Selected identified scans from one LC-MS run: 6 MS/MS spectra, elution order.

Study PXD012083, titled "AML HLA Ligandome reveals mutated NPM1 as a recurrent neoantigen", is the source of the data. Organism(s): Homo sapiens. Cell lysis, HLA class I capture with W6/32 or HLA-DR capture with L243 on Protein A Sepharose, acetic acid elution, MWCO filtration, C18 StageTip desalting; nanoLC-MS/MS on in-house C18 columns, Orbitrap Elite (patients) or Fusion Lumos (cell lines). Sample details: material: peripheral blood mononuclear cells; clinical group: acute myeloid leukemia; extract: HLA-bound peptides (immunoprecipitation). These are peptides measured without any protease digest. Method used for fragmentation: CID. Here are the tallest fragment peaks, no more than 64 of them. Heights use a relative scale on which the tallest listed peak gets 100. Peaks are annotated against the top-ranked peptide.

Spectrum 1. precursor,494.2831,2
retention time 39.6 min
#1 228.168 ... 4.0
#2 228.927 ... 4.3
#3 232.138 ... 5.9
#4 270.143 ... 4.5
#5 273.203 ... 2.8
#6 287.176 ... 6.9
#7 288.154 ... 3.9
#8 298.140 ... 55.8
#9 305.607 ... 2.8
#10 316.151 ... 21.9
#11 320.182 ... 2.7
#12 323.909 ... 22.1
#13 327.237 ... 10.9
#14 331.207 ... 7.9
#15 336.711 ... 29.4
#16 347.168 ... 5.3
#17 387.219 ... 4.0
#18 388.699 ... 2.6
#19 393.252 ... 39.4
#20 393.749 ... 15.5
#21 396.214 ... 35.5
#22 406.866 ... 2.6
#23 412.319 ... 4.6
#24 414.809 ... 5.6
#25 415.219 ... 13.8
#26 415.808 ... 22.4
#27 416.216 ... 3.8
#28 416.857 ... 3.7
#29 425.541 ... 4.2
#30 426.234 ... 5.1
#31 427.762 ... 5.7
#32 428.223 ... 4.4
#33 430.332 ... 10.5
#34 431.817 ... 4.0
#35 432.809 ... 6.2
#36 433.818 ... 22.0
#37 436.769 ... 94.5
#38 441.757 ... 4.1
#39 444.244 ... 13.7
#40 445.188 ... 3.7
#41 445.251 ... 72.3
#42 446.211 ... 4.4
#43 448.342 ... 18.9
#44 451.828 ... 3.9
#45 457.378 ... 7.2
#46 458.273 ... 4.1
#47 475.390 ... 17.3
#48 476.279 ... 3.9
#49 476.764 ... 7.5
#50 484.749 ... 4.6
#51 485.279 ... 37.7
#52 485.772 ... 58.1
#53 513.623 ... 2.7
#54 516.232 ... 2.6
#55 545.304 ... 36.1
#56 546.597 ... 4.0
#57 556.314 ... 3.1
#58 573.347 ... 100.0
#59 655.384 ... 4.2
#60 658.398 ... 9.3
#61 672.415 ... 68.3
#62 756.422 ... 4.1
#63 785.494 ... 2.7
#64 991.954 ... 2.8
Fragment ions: internal VK (228.168), y2 (232.138), y5^2+ (287.176), a3 (288.154), b3-H2O (298.140), b3 (316.151), y3 (331.207), y6^2+ (336.711), y7^2+ (393.252), b4 (415.219), y8-H2O^2+ (427.762), y4-NH3 (428.223), y8^2+ (436.769), y4 (445.251), precursor-H2O^2+ (485.279), precursor-NH3^2+ (485.772), y5-NH3 (556.314), y5 (573.347), y6-NH3 (655.384), y6 (672.415), b7 (756.422), y7 (785.494)
Proposed sequence: DSIVKNVGR - 0.99
Mods: none
Precursor neutral mass: 986.552 Da

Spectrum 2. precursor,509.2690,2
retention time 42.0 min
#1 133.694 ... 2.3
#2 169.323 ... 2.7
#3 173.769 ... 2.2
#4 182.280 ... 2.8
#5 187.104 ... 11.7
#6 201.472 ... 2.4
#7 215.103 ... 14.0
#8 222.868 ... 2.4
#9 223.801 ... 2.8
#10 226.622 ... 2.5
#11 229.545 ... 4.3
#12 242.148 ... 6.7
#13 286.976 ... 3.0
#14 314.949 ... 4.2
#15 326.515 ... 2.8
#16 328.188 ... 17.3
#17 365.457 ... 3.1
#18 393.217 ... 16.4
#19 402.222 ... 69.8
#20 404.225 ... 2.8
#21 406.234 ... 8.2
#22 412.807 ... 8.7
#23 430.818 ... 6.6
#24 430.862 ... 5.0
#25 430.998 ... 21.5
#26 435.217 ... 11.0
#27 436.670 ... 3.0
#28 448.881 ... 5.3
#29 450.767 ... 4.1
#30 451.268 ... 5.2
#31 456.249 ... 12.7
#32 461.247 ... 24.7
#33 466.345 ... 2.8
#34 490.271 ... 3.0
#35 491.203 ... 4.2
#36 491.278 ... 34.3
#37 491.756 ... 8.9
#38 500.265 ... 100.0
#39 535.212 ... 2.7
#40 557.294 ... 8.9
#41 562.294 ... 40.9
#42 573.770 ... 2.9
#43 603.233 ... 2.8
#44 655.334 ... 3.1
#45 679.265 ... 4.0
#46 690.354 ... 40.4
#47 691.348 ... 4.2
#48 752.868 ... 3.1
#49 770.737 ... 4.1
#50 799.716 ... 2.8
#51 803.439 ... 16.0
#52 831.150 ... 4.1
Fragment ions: b2 (215.103), internal LQ (242.148), b3 (328.188), y7-H2O^2+ (393.217), y7^2+ (402.222), y3 (404.225), b4 (456.249), y4 (461.247), precursor-H2O^2+ (500.265), b5 (557.294), y5 (562.294), y6 (690.354), y7 (803.439)
Proposed sequence: DVLQTGTQR - 0.99
Mods: none
Precursor neutral mass: 1016.523 Da

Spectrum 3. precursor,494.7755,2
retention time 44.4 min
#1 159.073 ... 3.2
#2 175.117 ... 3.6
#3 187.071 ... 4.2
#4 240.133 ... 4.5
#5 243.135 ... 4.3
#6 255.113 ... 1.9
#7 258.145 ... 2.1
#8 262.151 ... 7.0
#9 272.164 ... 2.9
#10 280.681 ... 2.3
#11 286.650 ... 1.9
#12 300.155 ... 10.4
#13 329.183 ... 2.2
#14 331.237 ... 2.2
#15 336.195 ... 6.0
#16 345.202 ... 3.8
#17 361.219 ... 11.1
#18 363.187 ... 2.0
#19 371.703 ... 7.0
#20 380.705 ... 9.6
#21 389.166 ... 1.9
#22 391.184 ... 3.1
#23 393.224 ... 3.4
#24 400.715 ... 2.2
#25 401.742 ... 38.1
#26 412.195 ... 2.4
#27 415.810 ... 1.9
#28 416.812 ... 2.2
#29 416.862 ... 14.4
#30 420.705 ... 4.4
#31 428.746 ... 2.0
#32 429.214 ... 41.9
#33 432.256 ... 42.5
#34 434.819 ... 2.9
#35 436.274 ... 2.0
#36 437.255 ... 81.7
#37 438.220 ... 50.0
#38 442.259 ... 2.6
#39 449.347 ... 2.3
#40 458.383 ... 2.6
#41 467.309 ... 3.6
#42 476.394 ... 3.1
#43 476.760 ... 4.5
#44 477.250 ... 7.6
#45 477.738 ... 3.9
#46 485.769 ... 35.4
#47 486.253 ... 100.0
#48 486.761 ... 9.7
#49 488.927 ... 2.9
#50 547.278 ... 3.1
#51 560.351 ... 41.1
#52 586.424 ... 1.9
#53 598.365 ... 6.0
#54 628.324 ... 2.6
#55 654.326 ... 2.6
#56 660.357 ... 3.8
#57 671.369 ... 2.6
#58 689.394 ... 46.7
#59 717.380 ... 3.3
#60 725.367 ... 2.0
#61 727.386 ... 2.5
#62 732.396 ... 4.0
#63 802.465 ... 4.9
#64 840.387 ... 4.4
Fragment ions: a2 (159.073), y1 (175.117), b2 (187.071), internal EK-H2O (240.133), internal IE (243.135), internal EK (258.145), y2 (262.151), a3 (272.164), y5^2+ (280.681), b3 (300.155), internal EKA (329.183), y6-H2O^2+ (336.195), y6^2+ (345.202), y3 (361.219), y7-NH3^2+ (393.224), y7^2+ (401.742), y8-NH3^2+ (428.746), y4 (432.256), y8^2+ (437.255), precursor-H2O^2+ (485.769), precursor-NH3^2+ (486.253), y5 (560.351), b6 (628.324), y6 (689.394), b7 (727.386), y7 (802.465)
Proposed sequence: DAIEKAVSR - 0.99
Mods: none
Precursor neutral mass: 987.536 Da

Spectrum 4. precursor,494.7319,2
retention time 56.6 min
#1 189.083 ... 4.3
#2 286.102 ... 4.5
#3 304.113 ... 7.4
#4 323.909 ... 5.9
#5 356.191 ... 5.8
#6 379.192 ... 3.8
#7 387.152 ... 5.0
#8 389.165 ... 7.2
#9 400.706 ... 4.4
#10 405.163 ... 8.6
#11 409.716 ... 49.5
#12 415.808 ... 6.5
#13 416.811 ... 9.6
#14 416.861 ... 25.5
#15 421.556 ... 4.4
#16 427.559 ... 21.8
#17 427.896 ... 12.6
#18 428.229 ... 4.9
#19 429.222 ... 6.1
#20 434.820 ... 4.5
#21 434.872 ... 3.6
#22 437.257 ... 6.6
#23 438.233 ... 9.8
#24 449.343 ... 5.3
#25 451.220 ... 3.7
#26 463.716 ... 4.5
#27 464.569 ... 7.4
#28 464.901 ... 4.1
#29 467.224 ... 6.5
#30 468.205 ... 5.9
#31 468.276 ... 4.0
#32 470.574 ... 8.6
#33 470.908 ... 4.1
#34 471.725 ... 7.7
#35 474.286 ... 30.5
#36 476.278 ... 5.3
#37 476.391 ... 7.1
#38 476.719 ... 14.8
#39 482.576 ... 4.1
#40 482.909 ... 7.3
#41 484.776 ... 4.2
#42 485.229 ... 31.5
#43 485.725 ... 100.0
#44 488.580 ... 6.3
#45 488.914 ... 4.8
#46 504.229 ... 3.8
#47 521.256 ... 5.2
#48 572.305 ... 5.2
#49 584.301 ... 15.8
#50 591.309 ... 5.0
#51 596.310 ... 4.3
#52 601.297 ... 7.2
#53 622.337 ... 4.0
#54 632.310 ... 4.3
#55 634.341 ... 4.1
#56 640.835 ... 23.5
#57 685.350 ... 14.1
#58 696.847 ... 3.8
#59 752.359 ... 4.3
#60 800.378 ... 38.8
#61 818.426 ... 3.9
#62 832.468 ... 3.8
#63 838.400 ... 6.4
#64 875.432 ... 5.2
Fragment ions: b2 (189.083), b3-H2O (286.102), b3 (304.113), y3 (356.191), b4-H2O (387.152), b4 (405.163), y8^2+ (451.220), y4-H2O (467.224), y4 (485.229), precursor-H2O^2+ (485.725), b5 (504.229), y5 (584.301), y6 (685.350), y7 (800.378)
Proposed sequence: STDTVEHSL - 0.99
Mods: none
Precursor neutral mass: 987.449 Da

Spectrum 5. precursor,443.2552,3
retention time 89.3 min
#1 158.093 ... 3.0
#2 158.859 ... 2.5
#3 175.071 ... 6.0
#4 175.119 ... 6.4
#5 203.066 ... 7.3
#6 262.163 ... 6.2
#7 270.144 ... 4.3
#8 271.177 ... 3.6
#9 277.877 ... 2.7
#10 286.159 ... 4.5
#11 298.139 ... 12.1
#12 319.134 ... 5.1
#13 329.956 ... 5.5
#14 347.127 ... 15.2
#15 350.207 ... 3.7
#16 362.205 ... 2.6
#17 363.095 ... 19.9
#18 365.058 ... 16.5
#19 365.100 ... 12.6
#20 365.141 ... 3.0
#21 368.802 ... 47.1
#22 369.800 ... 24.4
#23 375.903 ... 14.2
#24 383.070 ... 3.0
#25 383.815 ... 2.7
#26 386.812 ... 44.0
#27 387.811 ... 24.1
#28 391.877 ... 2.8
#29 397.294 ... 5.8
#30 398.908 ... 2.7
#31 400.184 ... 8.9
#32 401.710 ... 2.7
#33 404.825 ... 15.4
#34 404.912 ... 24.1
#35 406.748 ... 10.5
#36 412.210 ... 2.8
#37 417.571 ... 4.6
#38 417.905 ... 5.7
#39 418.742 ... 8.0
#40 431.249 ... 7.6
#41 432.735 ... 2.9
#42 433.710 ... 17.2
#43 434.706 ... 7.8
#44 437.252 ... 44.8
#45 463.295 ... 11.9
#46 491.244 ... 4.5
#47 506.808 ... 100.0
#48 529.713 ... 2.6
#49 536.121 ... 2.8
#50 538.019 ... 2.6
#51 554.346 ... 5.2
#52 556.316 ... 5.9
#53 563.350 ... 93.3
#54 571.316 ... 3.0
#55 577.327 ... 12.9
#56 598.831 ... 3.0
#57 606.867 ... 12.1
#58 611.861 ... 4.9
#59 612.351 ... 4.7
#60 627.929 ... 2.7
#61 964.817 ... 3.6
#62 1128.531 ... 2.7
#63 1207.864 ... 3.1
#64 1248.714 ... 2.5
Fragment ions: y1-NH3 (158.093), a2 (175.071), y1 (175.119), b2 (203.066), y4^2+ (286.159), b3-H2O (298.139), y5^2+ (350.207), y9^3+ (375.903), y10^3+ (404.912), y6^2+ (406.748), precursor-H2O^3+ (437.252), y7^2+ (463.295), y8^2+ (506.808), y9-H2O^2+ (554.346), y9^2+ (563.350), y4 (571.316), b10^2+ (577.327), y10^2+ (606.867)
Proposed sequence: DSLSLLKKMHR - 0.99
Mods: none
Precursor neutral mass: 1326.744 Da

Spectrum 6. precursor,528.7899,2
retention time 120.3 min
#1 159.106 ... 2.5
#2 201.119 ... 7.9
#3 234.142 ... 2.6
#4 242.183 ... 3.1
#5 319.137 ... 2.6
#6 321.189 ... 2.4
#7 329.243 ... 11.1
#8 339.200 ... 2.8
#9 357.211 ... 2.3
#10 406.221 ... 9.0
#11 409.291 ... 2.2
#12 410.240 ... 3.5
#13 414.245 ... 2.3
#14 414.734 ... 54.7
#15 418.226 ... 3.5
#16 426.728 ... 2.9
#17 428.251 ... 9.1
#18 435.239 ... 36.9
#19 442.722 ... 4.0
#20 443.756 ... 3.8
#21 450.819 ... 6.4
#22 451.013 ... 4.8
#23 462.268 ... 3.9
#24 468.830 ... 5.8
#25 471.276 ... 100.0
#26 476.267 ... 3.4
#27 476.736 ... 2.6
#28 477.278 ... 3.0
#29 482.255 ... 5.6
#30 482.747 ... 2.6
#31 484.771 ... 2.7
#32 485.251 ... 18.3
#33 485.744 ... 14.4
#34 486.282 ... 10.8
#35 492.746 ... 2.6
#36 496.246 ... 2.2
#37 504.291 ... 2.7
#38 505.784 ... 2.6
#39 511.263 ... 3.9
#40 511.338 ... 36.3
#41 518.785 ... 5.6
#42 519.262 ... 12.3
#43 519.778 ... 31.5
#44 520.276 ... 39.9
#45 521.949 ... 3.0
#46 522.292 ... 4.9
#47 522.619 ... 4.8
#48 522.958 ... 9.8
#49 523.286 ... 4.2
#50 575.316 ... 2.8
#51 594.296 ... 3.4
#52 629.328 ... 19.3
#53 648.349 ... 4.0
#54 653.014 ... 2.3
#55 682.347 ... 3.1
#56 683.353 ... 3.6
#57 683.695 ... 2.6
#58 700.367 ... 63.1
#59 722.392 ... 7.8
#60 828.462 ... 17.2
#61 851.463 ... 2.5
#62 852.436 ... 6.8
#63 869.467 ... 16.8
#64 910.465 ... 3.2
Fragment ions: y2 (234.142), b3-H2O (339.200), b3 (357.211), y7-NH3^2+ (406.221), b4-H2O (410.240), y7^2+ (414.734), b4 (428.251), y8-H2O^2+ (462.268), y8^2+ (471.276), y4 (482.255), precursor-H2O^2+ (519.778), precursor-NH3^2+ (520.276), b5 (575.316), y5 (629.328), y6-H2O (682.347), y6 (700.367), b6 (722.392), y7 (828.462), b8 (910.465)
Proposed sequence: DLKAFFTSK - 0.99
Mods: none
Precursor neutral mass: 1055.565 Da